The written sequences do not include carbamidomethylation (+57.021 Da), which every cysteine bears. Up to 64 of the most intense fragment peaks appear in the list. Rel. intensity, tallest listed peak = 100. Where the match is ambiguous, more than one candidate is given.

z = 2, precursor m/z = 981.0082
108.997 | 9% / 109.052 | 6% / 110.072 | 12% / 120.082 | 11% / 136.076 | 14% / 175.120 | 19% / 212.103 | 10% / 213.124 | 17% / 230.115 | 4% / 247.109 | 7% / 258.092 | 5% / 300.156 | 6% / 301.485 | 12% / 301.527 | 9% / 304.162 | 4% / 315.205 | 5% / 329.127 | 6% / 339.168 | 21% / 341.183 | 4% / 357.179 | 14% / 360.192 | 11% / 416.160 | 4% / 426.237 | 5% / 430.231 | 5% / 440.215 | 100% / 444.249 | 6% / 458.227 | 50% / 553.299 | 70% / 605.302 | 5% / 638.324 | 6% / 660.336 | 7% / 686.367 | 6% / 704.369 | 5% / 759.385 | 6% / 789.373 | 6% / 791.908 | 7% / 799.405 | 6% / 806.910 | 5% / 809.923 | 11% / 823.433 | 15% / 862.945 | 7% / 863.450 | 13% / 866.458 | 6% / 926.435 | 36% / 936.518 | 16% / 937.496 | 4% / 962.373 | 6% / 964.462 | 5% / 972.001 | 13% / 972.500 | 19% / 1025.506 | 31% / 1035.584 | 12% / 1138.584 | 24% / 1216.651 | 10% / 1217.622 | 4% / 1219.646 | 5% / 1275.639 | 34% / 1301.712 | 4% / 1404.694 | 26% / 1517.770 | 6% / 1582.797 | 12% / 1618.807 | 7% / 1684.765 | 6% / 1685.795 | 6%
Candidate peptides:
* ASAITLEHLVHELNEER: 0.99
Mods: none
Chemical formula: C84H137N25O29
Monoisotopic mass: 1960.0014 Da
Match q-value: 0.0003
Protein match: Kinesin family member 15 (KIF15, A0A8V0Z5V9)
Residues the ladder does not order: A1-A3, L13-E15
Assigned peaks:
ion	m/z
y7	926.435
y10	1275.639
y8	1025.506
y11	1404.694
y9	1138.584
internal ELN-H2O	339.168
y1	175.120
parent-NH3++	972.500
b9	936.518
b8	823.433
internal ELN	357.179
parent-H2O++	972.001
b10	1035.584
immonium H	110.072
y13++	809.923
b3-H2O	212.103
y5	660.336
y13	1618.807
b5	444.249
y12	1517.770
b7	686.367
y6	789.373
y14++	866.458
y10++	638.324
y12++	759.385
b5-H2O	426.237
y2	304.162
b3	230.115

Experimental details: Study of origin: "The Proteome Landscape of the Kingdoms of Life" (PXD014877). Protease used: trypsin. Mass spectrometer Q Exactive, fragmentation HCD.